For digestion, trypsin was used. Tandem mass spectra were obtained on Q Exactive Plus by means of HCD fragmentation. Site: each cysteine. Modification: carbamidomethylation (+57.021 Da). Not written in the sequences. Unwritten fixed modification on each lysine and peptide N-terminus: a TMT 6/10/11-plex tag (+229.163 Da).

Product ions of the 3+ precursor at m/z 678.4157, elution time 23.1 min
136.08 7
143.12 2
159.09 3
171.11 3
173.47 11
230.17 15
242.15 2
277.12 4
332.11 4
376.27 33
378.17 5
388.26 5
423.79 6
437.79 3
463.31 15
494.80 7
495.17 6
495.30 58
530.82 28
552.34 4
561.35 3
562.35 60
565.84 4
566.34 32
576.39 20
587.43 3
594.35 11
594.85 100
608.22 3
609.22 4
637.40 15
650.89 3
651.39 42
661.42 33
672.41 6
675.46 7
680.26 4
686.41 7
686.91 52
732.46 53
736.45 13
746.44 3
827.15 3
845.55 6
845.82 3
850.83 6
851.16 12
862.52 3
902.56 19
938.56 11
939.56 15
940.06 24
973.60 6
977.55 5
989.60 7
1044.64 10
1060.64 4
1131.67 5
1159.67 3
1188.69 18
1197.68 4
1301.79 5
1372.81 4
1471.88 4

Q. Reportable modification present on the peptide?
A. No, none to report.

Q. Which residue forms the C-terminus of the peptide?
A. Lysine, written K.

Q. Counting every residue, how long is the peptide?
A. Its length is 13 residues.

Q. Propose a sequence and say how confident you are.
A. KTSVDAAGIAVWK
Probability correct: 0.99
Alternatives: none found

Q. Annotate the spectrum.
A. 376.27 y1, 562.35 y2, 661.42 y3, 732.46 y4, 845.55 y5, 902.56 y6, 973.60 y7, 1044.64 y8, 1159.67 y9, 587.43 b1, 388.26 b3^2, 437.79 b4^2, 989.60 b5, 495.30 b5^2, 1060.64 b6, 530.82 b6^2, 1131.67 b7, 566.34 b7^2, 1188.69 b8, 594.85 b8^2, 1301.79 b9, 651.39 b9^2, 1372.81 b10, 686.91 b10^2, 1471.88 b11, 736.45 b11^2, 672.41 prec-H2O^3, 143.12 int(GI-CO), 171.11 int(GI), 242.15 int(AGI), 159.09 W immonium, 230.17 whole tag

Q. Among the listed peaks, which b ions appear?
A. b1, b3, b4, b5, b6, b7, b8, b9, b10 and b11.